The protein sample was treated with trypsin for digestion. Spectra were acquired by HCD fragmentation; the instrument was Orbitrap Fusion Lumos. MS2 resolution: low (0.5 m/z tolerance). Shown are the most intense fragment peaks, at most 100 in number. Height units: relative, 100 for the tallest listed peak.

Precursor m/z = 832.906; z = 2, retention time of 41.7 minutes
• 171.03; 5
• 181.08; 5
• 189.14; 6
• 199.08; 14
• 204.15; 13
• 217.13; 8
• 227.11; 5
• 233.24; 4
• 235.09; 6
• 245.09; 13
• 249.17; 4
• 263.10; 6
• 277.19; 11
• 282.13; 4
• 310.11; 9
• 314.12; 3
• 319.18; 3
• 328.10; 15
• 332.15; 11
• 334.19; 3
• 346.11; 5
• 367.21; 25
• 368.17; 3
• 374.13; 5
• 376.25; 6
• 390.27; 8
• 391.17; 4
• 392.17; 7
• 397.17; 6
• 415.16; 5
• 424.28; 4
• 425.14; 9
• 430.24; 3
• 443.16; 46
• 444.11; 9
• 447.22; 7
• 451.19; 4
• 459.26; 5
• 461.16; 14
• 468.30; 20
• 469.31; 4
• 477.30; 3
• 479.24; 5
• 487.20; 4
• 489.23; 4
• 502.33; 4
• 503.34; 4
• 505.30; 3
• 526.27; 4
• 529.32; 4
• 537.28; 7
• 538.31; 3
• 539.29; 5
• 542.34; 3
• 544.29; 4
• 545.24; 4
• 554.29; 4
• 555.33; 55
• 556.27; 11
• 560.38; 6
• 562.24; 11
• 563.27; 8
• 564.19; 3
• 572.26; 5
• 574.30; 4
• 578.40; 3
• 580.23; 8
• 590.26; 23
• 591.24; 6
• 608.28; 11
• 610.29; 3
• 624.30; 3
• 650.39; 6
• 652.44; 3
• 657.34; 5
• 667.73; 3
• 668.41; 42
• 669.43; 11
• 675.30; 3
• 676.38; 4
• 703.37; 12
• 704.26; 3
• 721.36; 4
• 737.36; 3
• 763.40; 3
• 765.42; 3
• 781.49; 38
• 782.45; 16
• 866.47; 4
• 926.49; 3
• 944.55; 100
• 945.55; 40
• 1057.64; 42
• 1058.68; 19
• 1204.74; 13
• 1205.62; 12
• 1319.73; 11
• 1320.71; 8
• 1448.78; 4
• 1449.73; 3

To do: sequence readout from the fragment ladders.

Converting the precursor at m/z 832.906 (2+) to neutral mass gives 1663.797 Da.

y ladder from the C-terminus, baseline water + proton = 19.018:
y2 204.15: +185.13 = a gap that could be A + N, or G + K/Q
y3 367.21: +163.06 = Y
y4 468.30: +101.09 = T
y5 555.33: +87.03 = S
y6 668.41: +113.08 = L/I
y7 781.49: +113.08 = L/I
y8 944.55: +163.06 = Y
y9 1057.64: +113.09 = L/I
y10 1204.74: +147.10 = F
y11 1319.73: +114.99 = D
y12 1448.78: +129.05 = E
Mass difference, last y ion to MH+: 216.02 = a gap that could be C + L/I, or D + T, or E + S

b series from the N-terminal end, starting value H+ (1.007):
b2 217.13: +216.12 = a gap that could be C + L/I, or D + T, or E + S
b3 346.11: +128.98 = E
b4 461.16: +115.05 = D
b5 608.28: +147.12 = F
b6 721.36: +113.08 = L/I

Combined: (216.12 Da)EDFLYLLSTY(185.13 Da). These steps give only the mass of each gap. L stands for leucine or isoleucine, which have the same mass.

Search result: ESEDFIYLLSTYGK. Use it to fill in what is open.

216.12 = ES (calculated 216.075)
185.13 = GK (calculated 185.116)
The peptide's calculated mass is 1663.798 Da.

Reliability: 99%
Assignments:
204.15: y2
367.21: y3
468.30: y4
555.33: y5
668.41: y6
781.49: y7
944.55: y8
1057.64: y9
529.32: y9++
1204.74: y10
1319.73: y11
1448.78: y12
217.13: b2
346.11: b3
461.16: b4
608.28: b5
721.36: b6
451.19: y4-NH3
537.28: y5-H2O
650.39: y6-H2O
763.40: y7-H2O
926.49: y8-H2O
199.08: b2-H2O
328.10: b3-H2O
443.16: b4-H2O
590.26: b5-H2O
703.37: b6-H2O
866.47: b7-H2O
189.14: a2
580.23: a5
368.17: y3 isotope
444.11: b4-H2O isotope
469.31: y4 isotope
556.27: y5 isotope
669.43: y6 isotope
704.26: b6-H2O isotope
782.45: y7 isotope
945.55: y8 isotope
1058.68: y9 isotope
1205.62: y10 isotope
1320.71: y11 isotope
1449.73: y12 isotope